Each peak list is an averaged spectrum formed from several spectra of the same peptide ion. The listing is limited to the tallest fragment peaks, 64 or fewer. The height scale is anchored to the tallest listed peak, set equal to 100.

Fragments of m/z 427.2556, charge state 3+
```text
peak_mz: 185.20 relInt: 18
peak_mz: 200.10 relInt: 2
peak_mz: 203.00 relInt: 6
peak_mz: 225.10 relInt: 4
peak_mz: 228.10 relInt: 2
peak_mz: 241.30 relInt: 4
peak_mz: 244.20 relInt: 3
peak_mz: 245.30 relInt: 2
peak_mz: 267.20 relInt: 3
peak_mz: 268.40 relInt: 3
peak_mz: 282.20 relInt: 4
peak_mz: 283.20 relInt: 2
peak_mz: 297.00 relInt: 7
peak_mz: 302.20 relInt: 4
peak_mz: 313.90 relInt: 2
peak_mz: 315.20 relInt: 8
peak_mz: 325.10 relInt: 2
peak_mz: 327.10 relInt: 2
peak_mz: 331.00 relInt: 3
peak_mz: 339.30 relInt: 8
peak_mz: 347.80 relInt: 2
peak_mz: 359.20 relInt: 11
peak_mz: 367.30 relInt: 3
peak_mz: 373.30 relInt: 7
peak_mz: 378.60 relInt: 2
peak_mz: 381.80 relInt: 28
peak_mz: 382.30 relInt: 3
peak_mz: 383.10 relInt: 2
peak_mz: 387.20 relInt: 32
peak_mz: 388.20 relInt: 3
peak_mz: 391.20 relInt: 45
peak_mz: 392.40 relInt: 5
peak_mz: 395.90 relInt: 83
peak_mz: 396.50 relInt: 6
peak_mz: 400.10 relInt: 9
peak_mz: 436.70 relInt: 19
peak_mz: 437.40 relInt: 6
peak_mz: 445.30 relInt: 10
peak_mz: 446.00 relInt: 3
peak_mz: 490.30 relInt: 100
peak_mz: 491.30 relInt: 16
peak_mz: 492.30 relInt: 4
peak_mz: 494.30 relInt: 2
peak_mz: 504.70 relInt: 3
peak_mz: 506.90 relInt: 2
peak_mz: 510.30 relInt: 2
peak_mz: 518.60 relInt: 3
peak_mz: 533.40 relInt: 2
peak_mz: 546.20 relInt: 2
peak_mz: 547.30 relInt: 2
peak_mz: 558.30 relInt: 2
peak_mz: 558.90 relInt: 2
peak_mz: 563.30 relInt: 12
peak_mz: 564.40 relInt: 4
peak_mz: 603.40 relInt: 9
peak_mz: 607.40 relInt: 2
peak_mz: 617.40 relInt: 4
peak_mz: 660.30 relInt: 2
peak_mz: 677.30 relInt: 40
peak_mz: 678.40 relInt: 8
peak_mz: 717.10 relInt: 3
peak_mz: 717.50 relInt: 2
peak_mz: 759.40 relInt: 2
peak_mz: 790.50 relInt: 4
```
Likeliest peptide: GHIALANIVFPK
Posterior probability: 0.99
Other possibilities: none found
Modifications: none
Formula: C61H98N16O14
Explained intensity: 69%
From protein: Uncharacterized peptidase C22G7.01c (SPAC22G7.01c, Q09795)
Protein positions: 432-443
Taxon: Schizosaccharomyces pombe
Labelled peaks:
```text
peak_mz: 185.20 relInt: 18 annotation: unknown
peak_mz: 200.10 relInt: 2 annotation: unknown
peak_mz: 203.00 relInt: 6 annotation: unknown
peak_mz: 225.10 relInt: 4 annotation: unknown
peak_mz: 228.10 relInt: 2 annotation: unknown
peak_mz: 241.30 relInt: 4 annotation: unknown
peak_mz: 244.20 relInt: 3 annotation: y2+
peak_mz: 245.30 relInt: 2 annotation: unknown
peak_mz: 267.20 relInt: 3 annotation: unknown
peak_mz: 268.40 relInt: 3 annotation: unknown
peak_mz: 282.20 relInt: 4 annotation: b6++
peak_mz: 283.20 relInt: 2 annotation: unknown
peak_mz: 297.00 relInt: 7 annotation: unknown
peak_mz: 302.20 relInt: 4 annotation: unknown
peak_mz: 313.90 relInt: 2 annotation: unknown
peak_mz: 315.20 relInt: 8 annotation: unknown
peak_mz: 325.10 relInt: 2 annotation: unknown
peak_mz: 327.10 relInt: 2 annotation: unknown
peak_mz: 331.00 relInt: 3 annotation: unknown
peak_mz: 339.30 relInt: 8 annotation: b7++
peak_mz: 347.80 relInt: 2 annotation: unknown
peak_mz: 359.20 relInt: 11 annotation: y6++
peak_mz: 367.30 relInt: 3 annotation: unknown
peak_mz: 373.30 relInt: 7 annotation: unknown
peak_mz: 378.60 relInt: 2 annotation: unknown
peak_mz: 381.80 relInt: 28 annotation: unknown
peak_mz: 382.30 relInt: 3 annotation: unknown
peak_mz: 383.10 relInt: 2 annotation: unknown
peak_mz: 387.20 relInt: 32 annotation: b8-H2O++ or b8-NH3++
peak_mz: 388.20 relInt: 3 annotation: unknown
peak_mz: 391.20 relInt: 45 annotation: y3+
peak_mz: 392.40 relInt: 5 annotation: y3+ 13C
peak_mz: 395.90 relInt: 83 annotation: b8++
peak_mz: 396.50 relInt: 6 annotation: unknown
peak_mz: 400.10 relInt: 9 annotation: unknown
peak_mz: 436.70 relInt: 19 annotation: b9-NH3++ or b9-H2O++
peak_mz: 437.40 relInt: 6 annotation: unknown
peak_mz: 445.30 relInt: 10 annotation: b9++
peak_mz: 446.00 relInt: 3 annotation: unknown
peak_mz: 490.30 relInt: 100 annotation: y4+
peak_mz: 491.30 relInt: 16 annotation: y4+ 13C
peak_mz: 492.30 relInt: 4 annotation: unknown
peak_mz: 494.30 relInt: 2 annotation: unknown
peak_mz: 504.70 relInt: 3 annotation: unknown
peak_mz: 506.90 relInt: 2 annotation: unknown
peak_mz: 510.30 relInt: 2 annotation: unknown
peak_mz: 518.60 relInt: 3 annotation: unknown
peak_mz: 533.40 relInt: 2 annotation: unknown
peak_mz: 546.20 relInt: 2 annotation: unknown
peak_mz: 547.30 relInt: 2 annotation: unknown
peak_mz: 558.30 relInt: 2 annotation: unknown
peak_mz: 558.90 relInt: 2 annotation: unknown
peak_mz: 563.30 relInt: 12 annotation: b6+
peak_mz: 564.40 relInt: 4 annotation: b6+ 13C
peak_mz: 603.40 relInt: 9 annotation: y5+
peak_mz: 607.40 relInt: 2 annotation: unknown
peak_mz: 617.40 relInt: 4 annotation: unknown
peak_mz: 660.30 relInt: 2 annotation: unknown
peak_mz: 677.30 relInt: 40 annotation: b7+
peak_mz: 678.40 relInt: 8 annotation: b7+ 13C
peak_mz: 717.10 relInt: 3 annotation: unknown
peak_mz: 717.50 relInt: 2 annotation: y6+
peak_mz: 759.40 relInt: 2 annotation: unknown
peak_mz: 790.50 relInt: 4 annotation: b8+
```

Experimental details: Sample origin: Schizosaccharomyces pombe. For these spectra the fragmentation method was CID. Fragments were measured at unit resolution, so match them within 0.5 m/z.